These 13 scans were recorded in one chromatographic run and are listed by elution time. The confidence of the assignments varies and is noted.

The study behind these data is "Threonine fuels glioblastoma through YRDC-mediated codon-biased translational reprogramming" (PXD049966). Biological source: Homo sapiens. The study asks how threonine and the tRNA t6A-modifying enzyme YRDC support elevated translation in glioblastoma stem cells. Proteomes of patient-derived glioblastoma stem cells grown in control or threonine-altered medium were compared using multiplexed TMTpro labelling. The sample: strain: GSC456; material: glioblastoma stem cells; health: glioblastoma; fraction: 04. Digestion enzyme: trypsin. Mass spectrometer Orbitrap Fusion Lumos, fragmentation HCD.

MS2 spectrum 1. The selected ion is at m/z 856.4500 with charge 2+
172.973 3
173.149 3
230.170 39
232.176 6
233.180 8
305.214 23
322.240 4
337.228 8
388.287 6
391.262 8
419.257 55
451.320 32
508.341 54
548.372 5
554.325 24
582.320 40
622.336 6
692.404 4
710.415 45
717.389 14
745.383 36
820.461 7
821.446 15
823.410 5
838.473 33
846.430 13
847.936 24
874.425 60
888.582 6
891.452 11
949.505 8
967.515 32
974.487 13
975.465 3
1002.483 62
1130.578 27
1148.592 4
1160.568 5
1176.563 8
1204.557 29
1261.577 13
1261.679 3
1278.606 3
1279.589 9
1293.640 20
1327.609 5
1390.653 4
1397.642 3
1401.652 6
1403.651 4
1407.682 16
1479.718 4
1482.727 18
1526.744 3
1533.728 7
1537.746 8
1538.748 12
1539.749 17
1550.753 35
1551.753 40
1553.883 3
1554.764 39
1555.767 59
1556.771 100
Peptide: [+304.2071]-NYYEQW[+15.9949]GK[+304.2071] - highly likely
Bonds covered: 7 of 7; Source protein: Heterogeneous nuclear ribonucleoproteins A2/B1 (HNRNPA2B1, P22626); Precursor neutral mass: 1710.885 Da; Order not shown by the fragments: none
Explained peaks:
mz,ion
305.214,cleaved tag
391.262,a1
419.257,b1
451.320,y1
508.341,y2
554.325,a2
582.320,b2
692.404,y3-H2O
710.415,y3
717.389,a3
745.383,b3
820.461,y4-H2O
821.446,y4-NH3
838.473,y4
846.430,a4
847.936,precursor-NH3(2+)
874.425,b4
949.505,y5-H2O
967.515,y5
974.487,a5
1002.483,b5
1130.578,y6
1176.563,a6
1204.557,b6
1261.577,b7
1293.640,y7

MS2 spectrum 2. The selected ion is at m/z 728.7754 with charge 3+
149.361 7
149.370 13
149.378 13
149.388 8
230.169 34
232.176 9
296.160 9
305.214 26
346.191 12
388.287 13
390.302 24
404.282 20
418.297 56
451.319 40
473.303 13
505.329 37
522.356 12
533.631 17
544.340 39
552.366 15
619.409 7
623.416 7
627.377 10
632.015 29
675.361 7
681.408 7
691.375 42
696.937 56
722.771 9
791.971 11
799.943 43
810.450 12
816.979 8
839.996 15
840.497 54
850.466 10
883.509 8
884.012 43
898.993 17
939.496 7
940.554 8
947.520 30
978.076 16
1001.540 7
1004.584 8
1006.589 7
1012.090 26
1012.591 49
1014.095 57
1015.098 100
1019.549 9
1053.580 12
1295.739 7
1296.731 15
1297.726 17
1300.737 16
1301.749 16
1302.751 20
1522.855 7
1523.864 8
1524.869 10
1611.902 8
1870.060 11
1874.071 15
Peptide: [+304.2071]-ISPPIK[+304.2071]EEETK[+304.2071] as its M+1 isotope - almost certain
Bonds covered: 7 of 10; Source protein: Zinc finger CCCH domain-containing protein 14 (ZC3H14, Q6PJT7); Precursor neutral mass: 2183.304 Da (M+1 peak); Order not shown by the fragments: P3-K6
Explained peaks:
mz,ion
305.214,cleaved tag
390.302,a1
418.297,b1
451.319,y1
505.329,b2
552.366,y2
681.408,y3
722.771,precursor-NH3(3+)
810.450,y4
839.996,y9(2+)
840.497,y9(2+)+i
883.509,y10(2+)
884.012,y10(2+)+i
939.496,y5

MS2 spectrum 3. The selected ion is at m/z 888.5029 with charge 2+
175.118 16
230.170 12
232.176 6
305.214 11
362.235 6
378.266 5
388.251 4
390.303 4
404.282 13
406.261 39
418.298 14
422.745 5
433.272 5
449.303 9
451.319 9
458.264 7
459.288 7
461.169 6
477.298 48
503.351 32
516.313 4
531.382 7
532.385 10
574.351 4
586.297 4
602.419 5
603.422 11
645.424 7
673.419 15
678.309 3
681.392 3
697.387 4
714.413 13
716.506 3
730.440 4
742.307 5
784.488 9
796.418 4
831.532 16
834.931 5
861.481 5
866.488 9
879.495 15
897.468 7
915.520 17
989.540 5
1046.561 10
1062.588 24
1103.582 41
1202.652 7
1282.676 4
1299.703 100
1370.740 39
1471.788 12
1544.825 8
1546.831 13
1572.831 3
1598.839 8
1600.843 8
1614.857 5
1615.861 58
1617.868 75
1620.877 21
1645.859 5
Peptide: [+304.2071]-TAPVGGGAFPTIVER - almost certain
Bonds covered: 10 of 14; Source protein: Protein disulfide-isomerase A6 (PDIA6, Q15084); Precursor neutral mass: 1774.991 Da; Order not shown by the fragments: G7-A8, P10-T11, I12-E14
Explained peaks:
mz,ion
175.118,y1
305.214,cleaved tag
378.266,a1
406.261,b1
449.303,a2
459.288,b2-H2O
477.298,b2
516.313,y4
574.351,b3
645.424,a4
673.419,b4
697.387,y6-NH3
714.413,y6
730.440,b5
861.481,y7
879.495,precursor-H2O(2+)
915.520,b8
989.540,y9
1046.561,y10
1062.588,b9
1103.582,y11
1202.652,y12
1282.676,y13-NH3
1299.703,y13
1370.740,y14

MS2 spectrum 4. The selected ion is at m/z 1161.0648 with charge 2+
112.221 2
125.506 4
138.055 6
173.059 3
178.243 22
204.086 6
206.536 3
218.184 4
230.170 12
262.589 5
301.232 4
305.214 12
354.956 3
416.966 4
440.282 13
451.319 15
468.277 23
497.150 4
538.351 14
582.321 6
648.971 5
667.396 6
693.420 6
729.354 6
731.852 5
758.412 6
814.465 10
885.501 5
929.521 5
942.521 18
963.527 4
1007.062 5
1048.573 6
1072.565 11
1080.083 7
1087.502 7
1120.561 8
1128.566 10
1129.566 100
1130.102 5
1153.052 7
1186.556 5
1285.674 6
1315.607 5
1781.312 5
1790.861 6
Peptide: [+304.2071]-YGGM[+15.9949]FC[+57.0215]NVEGAFESK[+304.2071] as its M+1 isotope - almost certain
Bonds covered: 9 of 14; Source protein: Isoform LCRMP-4 of Dihydropyrimidinase-related protein 3 (DPYSL3, Q14195-2); Precursor neutral mass: 2320.115 Da (M+1 peak); Order not shown by the fragments: F5-E9
Explained peaks:
mz,ion
305.214,cleaved tag
440.282,a1
451.319,y1
468.277,b1
538.351,y2
582.321,b3
667.396,y3
729.354,b4
814.465,y4
885.501,y5
942.521,y6
1128.566,precursor-CH4SO(2+)

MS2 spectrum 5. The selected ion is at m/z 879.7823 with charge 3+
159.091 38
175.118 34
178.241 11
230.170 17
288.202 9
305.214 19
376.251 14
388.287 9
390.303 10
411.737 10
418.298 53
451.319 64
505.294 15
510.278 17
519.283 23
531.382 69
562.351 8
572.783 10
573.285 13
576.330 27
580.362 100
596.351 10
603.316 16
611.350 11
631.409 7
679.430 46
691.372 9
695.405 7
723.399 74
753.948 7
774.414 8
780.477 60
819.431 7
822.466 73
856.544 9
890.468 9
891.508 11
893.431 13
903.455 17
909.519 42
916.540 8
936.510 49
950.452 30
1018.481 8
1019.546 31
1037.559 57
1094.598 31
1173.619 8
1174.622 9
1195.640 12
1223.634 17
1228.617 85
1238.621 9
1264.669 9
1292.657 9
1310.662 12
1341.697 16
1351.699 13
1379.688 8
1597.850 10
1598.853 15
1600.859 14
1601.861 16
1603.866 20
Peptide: [+304.2071]-GWETDGPPAALSIM[+15.9949]AQSTSIQR as its M+1 isotope - more likely than not
Precursor neutral mass: 2636.325 Da (M+1 peak)
Explained peaks:
mz,ion
159.091,imm(W)
175.118,y1
305.214,cleaved tag
691.372,y6
819.431,y7
890.468,y8
893.431,b5
950.452,b6
1173.619,y11-CH4SO
1174.622,y11-CH4SO+i

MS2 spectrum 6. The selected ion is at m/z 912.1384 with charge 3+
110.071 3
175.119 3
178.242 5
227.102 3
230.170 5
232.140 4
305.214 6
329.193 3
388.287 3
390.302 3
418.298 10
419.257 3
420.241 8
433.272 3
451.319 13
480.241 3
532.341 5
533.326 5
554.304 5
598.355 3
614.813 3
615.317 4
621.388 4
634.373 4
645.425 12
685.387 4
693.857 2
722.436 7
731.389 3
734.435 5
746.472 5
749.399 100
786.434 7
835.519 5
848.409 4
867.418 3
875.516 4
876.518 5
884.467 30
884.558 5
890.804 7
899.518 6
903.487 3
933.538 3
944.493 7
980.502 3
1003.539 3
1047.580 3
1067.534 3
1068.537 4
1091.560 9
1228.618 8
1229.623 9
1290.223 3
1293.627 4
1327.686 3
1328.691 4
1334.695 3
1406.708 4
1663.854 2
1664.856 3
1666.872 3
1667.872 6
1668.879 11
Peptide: [+304.2071]-QM[+15.9949]ETGLSPEIVHFNLYPQPGR as its M+1 isotope - almost certain
Bonds covered: 13 of 20; Source protein: Endoplasmic reticulum mannosyl-oligosaccharide 1,2-alpha-mannosidase (MAN1B1, Q9UKM7); Precursor neutral mass: 2733.393 Da (M+1 peak); Order not shown by the fragments: M2-G5, P8-E9, N14-Y16, P17-Q18
Explained peaks:
mz,ion
110.071,imm(H)
175.119,y1
232.140,y2
305.214,cleaved tag
329.193,y3
433.272,b1
554.304,y5
614.813,y10(2+)
615.317,y10(2+)+i
867.418,b5
944.493,y8
980.502,b6
1003.539,b7-CH4SO
1067.534,b7
1068.537,y19-H2O(2+)
1091.560,y9
1228.618,y10
1229.623,b9-CH4SO
1293.627,b9
1327.686,y11
1328.691,y11+i
1406.708,b10
1666.872,y14
1667.872,y14+i
1668.879,y14+2i

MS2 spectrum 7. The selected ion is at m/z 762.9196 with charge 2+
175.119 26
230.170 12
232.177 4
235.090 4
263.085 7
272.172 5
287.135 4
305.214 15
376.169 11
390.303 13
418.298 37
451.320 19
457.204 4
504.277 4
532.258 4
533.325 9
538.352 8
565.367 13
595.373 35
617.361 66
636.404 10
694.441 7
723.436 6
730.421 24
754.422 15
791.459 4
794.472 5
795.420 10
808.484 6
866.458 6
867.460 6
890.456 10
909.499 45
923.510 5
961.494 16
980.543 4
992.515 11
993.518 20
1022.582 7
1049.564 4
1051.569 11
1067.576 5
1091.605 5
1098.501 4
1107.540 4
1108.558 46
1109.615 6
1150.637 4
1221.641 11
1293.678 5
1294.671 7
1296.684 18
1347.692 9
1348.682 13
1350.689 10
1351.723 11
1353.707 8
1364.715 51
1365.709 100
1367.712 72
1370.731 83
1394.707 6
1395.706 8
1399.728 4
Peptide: [+304.2071]-LDFDALSVGQR - almost certain
Bonds covered: 5 of 10; Source protein: Isoform LCRMP-4 of Dihydropyrimidinase-related protein 3 (DPYSL3, Q14195-2); Precursor neutral mass: 1523.825 Da; Order not shown by the fragments: F3-D4, L6-Q10
Explained peaks:
mz,ion
175.119,y1
305.214,cleaved tag
390.303,a1
418.298,b1
533.325,b2
730.421,y7
795.420,b4
866.458,b5
867.460,b5+i
992.515,y9
1107.540,y10

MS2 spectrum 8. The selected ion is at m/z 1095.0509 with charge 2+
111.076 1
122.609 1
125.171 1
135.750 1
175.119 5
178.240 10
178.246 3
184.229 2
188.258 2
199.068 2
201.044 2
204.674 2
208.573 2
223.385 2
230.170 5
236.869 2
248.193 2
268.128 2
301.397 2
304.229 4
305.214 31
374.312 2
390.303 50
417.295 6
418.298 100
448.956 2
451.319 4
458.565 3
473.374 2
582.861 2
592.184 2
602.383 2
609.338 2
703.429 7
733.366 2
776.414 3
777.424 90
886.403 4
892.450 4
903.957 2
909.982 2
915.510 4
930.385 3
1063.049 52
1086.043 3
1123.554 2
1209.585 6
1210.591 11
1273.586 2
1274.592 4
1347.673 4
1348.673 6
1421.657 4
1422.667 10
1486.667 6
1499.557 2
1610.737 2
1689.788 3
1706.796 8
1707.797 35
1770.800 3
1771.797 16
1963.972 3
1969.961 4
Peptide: [+304.2071]-IPSTPDSFM[+15.9949]DPASALYR as its M+1 isotope - almost certain
Bonds covered: 8 of 16; Source protein: Proteasome subunit beta type-4 (PSMB4, P28070); Precursor neutral mass: 2188.087 Da (M+1 peak); Order not shown by the fragments: P2-S3, P5-D6, S7-M9, P11-A12, S13-Y16
Explained peaks:
mz,ion
175.119,y1
305.214,cleaved tag
390.303,a1
418.298,b1
602.383,b3
609.338,y5
703.429,b4
777.424,y7
892.450,y8
915.510,b6
1086.043,precursor-NH3(2+)
1209.585,y11-CH4SO
1210.591,y11-CH4SO+i
1273.586,y11
1274.592,y11+i
1347.673,b10-CH4SO
1348.673,b10-CH4SO+i
1421.657,y13-CH4SO
1422.667,y13-CH4SO+i
1706.796,y16-CH4SO
1707.797,y16-CH4SO+i
1770.800,y16
1771.797,y16+i

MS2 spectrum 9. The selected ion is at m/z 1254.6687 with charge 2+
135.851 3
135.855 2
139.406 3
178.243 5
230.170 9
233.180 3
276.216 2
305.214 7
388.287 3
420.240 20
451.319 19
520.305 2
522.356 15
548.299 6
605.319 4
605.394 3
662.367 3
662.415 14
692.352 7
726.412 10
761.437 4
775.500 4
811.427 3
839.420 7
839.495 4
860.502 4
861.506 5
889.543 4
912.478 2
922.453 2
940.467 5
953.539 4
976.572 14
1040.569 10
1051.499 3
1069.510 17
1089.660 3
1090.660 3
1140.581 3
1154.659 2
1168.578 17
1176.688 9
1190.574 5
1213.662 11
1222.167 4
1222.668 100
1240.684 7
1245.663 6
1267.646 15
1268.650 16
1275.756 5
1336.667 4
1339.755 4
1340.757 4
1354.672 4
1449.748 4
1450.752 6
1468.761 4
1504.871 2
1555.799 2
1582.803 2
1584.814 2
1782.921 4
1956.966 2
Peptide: [+304.2071]-DQGSFTEVVSISNLGM[+15.9949]AK[+304.2071] as its M+1 isotope - almost certain
Bonds covered: 16 of 17; Source protein: Cation-independent mannose-6-phosphate receptor (IGF2R, P11717); Precursor neutral mass: 2507.323 Da (M+1 peak); Order not shown by the fragments: G15-M16
Explained peaks:
mz,ion
305.214,cleaved tag
420.240,b1
451.319,y1
520.305,a2
522.356,y2
548.299,b2
605.319,b3
605.394,y3-CH4SO
662.415,y4-CH4SO
692.352,b4
726.412,y4
775.500,y5-CH4SO
811.427,a5
839.420,b5
839.495,y5
889.543,y6-CH4SO
912.478,a6
922.453,b6-H2O
940.467,b6
953.539,y6
976.572,y7-CH4SO
1040.569,y7
1051.499,b7-H2O
1069.510,b7
1089.660,y8-CH4SO
1090.660,y8-CH4SO+i
1140.581,a8
1168.578,b8
1176.688,y9-CH4SO
1222.167,precursor-CH4SO(2+)
1222.668,y9-H2O
1240.684,y9
1245.663,precursor-NH3(2+)
1267.646,b9
1268.650,b9+i
1275.756,y10-CH4SO
1336.667,b10-H2O
1339.755,y10
1340.757,y10+i
1354.672,b10
1449.748,b11-H2O
1450.752,b11-H2O+i

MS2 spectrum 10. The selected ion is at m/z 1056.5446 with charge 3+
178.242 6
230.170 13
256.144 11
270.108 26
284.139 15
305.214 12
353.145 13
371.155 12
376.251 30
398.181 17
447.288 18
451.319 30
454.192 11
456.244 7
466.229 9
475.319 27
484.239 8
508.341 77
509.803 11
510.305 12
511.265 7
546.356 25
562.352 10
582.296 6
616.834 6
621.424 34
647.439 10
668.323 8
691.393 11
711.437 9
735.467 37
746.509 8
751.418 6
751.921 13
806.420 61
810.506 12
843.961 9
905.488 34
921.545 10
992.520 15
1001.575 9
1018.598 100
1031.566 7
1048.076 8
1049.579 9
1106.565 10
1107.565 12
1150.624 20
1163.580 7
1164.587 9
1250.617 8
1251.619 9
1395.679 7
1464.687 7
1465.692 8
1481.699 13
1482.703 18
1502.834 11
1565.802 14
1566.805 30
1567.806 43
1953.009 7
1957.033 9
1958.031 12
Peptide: [+304.2071]-AVSEDVSNGSSGSPSPGDTLPWNLGK[+304.2071] as its M+1 isotope - almost certain
Bonds covered: 18 of 25; Precursor neutral mass: 3166.612 Da (M+1 peak); Order not shown by the fragments: S11-S13, P14-S15, P16-L20
Explained peaks:
mz,ion
256.144,int PW-CO
270.108,int PGD
284.139,int PW
305.214,cleaved tag
371.155,int PGDT
376.251,b1
398.181,int PWN
451.319,y1
454.192,int PSPGD
475.319,b2
484.239,int PGDTL
508.341,y2
509.803,y6(2+)
510.305,y6(2+)+i
511.265,int LPWN
562.352,b3
621.424,y3
691.393,b4
735.467,y4
751.418,y11(2+)
751.921,y11(2+)+i
806.420,b5
905.488,b6
921.545,y5
992.520,b7
1001.575,y6-NH3
1018.598,y6
1106.565,b8
1107.565,b8+i
1163.580,b9
1164.587,b9+i
1250.617,b10
1251.619,b10+i
1464.687,b13-NH3
1465.692,b13-NH3+i
1481.699,b13
1482.703,b13+i

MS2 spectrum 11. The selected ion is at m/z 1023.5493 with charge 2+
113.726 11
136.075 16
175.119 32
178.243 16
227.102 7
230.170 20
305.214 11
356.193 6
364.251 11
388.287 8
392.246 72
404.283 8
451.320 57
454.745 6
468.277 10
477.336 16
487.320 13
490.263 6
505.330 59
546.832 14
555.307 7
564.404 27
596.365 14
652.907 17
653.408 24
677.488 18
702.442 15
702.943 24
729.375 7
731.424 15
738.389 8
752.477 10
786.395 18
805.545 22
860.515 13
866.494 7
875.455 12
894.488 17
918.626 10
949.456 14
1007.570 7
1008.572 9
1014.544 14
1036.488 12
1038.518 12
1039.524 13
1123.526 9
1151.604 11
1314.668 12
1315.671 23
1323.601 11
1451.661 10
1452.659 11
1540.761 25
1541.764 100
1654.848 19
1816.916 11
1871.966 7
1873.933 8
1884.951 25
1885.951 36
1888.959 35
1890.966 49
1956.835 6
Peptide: [+304.2071]-SLPEYLYSSGLLQDR as its M+1 isotope - almost certain
Bonds covered: 7 of 14; Source protein: Acyl-coenzyme A thioesterase MBLAC2 (MBLAC2, Q68D91); Precursor neutral mass: 2045.084 Da (M+1 peak); Order not shown by the fragments: P3-E4, S8-D14
Explained peaks:
mz,ion
136.075,imm(Y)
175.119,y1
305.214,cleaved tag
364.251,a1
392.246,b1
477.336,a2
487.320,b2-H2O
505.330,b2
731.424,b4
866.494,a5
875.455,y8
894.488,b5
1007.570,b6
1008.572,b6+i
1038.518,y9
1039.524,y9+i
1151.604,y10
1314.668,y11
1315.671,y11+i
1540.761,y13
1541.764,y13+i

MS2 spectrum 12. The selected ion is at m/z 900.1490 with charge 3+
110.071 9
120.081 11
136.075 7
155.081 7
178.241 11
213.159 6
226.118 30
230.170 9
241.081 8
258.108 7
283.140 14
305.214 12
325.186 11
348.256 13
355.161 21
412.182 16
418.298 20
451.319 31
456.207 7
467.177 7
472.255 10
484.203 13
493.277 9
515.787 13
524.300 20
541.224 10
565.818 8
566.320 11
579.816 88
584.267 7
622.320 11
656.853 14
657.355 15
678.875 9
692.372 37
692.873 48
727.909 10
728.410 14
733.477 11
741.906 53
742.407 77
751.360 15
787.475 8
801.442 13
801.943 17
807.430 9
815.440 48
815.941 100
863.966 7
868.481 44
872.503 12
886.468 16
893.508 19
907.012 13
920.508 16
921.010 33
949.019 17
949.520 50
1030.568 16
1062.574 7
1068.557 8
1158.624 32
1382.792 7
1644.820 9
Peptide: [+304.2071]-TLTLC[+57.0215]HQPGAVFPLGPQEEVLS as its M+1 isotope - almost certain
Bonds covered: 11 of 21; Source protein: E3 ubiquitin-protein ligase TRIM65 (TRIM65, Q6PJ69); Precursor neutral mass: 2697.425 Da (M+1 peak); Order not shown by the fragments: T1-L4, P8-G9, P16-S22
Explained peaks:
mz,ion
110.071,imm(H)
120.081,imm(F)
226.118,int PGA
283.140,int QPG
305.214,cleaved tag
325.186,int PGAV
355.161,int PQE
412.182,int GPQE
472.255,int PGAVF
484.203,int PQEE
493.277,int PLGPQ
515.787,b6(2+)
579.816,b7(2+)
622.320,int PLGPQE
656.853,b9(2+)
657.355,b9(2+)+i
692.372,b10(2+)
692.873,b10(2+)+i
733.477,b4
741.906,b11(2+)
742.407,b11(2+)+i
815.440,b12(2+)
815.941,b12(2+)+i
863.966,b13(2+)
893.508,b5
920.508,b14(2+)
921.010,b14(2+)+i
949.019,b15(2+)
949.520,b15(2+)+i
1030.568,b6
1068.557,y10
1158.624,b7

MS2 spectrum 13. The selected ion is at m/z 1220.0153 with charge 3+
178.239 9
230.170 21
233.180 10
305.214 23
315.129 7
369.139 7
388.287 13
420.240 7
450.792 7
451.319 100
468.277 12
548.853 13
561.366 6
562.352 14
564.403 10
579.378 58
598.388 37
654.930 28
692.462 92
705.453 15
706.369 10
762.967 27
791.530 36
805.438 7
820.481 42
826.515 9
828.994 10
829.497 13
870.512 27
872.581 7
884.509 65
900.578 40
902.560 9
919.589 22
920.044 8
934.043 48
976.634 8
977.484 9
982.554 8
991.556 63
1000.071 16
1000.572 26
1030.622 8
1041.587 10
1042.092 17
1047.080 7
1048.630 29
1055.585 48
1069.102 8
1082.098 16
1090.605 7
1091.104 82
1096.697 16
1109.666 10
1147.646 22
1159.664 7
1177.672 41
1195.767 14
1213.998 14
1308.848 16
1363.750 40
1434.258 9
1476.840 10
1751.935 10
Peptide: [+304.2071]-YK[+304.2071]PVVLTDDQVDQALWEEQVLQK[+304.2071] as its M+1 isotope - almost certain
Bonds covered: 21 of 22; Source protein: Mitochondrial import inner membrane translocase subunit Tim29 (TIMM29, Q9BSF4); Precursor neutral mass: 3657.024 Da (M+1 peak); Order not shown by the fragments: P3-V4
Explained peaks:
mz,ion
305.214,cleaved tag
315.129,int DQA
450.792,b2(2+)
451.319,y1
468.277,b1
548.853,b4(2+)
561.366,y2-H2O
562.352,y2-NH3
579.378,y2
598.388,b5(2+)
654.930,b6(2+)
692.462,y3
705.453,b7(2+)
762.967,b8(2+)
791.530,y4
820.481,b9(2+)
872.581,a2
884.509,b10(2+)
900.578,b2
902.560,y5-NH3
919.589,y5
934.043,b11(2+)
982.554,b12-H2O(2+)
991.556,b12(2+)
1030.622,y6-H2O
1047.080,b13-NH3(2+)
1048.630,y6
1055.585,b13(2+)
1082.098,b14-H2O(2+)
1091.104,b14(2+)
1096.697,b4
1147.646,b15(2+)
1159.664,y7-H2O
1177.672,y7
1195.767,b5
1213.998,precursor-NH3(3+)
1308.848,b6
1363.750,y8
1476.840,y9